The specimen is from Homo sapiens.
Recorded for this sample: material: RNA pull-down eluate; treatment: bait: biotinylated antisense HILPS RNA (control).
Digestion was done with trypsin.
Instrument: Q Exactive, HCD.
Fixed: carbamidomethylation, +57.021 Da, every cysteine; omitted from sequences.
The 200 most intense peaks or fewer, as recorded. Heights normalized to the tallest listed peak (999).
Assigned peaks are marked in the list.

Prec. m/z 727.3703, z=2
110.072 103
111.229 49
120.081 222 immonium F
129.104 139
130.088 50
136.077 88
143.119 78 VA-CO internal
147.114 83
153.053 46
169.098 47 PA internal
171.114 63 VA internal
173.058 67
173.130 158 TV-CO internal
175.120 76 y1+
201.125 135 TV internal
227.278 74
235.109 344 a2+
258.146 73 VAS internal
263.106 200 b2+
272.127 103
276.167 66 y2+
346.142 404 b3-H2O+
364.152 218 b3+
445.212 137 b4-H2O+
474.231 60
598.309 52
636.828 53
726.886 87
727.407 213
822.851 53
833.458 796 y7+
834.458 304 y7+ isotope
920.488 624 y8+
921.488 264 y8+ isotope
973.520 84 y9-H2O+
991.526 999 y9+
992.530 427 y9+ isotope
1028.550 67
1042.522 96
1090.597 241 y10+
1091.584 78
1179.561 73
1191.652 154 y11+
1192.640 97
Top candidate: DFTVASPAE(me)FVTR (0.85); else something unlisted (0.15)
Elemental formula: C66H100N16O21
Monoisotopic mass: 1452.7249 Da
Error: +0.8 ppm
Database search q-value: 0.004
Neutral mass: 1452.726 Da
Order not fixed by the main ion series: D1-F2, P7-V11